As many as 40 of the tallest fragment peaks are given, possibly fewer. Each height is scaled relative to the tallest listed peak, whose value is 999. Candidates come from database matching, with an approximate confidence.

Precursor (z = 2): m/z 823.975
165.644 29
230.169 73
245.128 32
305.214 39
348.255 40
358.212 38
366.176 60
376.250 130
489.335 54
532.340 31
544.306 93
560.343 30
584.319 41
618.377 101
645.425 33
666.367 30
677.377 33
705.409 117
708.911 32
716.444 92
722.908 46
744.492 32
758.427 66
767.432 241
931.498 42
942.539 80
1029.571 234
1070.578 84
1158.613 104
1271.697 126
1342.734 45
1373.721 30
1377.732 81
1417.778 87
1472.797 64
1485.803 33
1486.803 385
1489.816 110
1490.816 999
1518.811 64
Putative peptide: (tmtpro)-ALESPERPFLAI
Est. probability: 99%
Modified residues: a TMTpro tag on the N-terminus
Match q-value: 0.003
Source protein: Phosphoglycerate kinase 1 (PGK1, P00558)
Order not shown by the fragments: P5-E6, P8-F9
Matched peaks: 560.34: y5, 716.44: y6, 942.54: y8, 1029.57: y9, 1158.61: y10, 1271.70: y11, 376.25: b1, 489.34: b2, 618.38: b3, 705.41: b4, 931.50: b6, 544.31: b7^2, 666.37: b9^2, 722.91: b10^2, 758.43: b11^2, 1070.58: b7-17, 584.32: b8-17^2, 348.26: a1, 358.21: internal PFL, 305.21: whole tag

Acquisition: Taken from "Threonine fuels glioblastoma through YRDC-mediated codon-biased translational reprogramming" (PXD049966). The biological material was derived from Homo sapiens. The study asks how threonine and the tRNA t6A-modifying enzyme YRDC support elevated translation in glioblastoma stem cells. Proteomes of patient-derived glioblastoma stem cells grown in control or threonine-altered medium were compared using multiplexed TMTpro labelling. Experimental condition: strain: GSC456; material: glioblastoma stem cells; health: glioblastoma; fraction: 04. The digesting enzyme was trypsin. The instrument in this experiment was Orbitrap Fusion Lumos; ions were fragmented by HCD.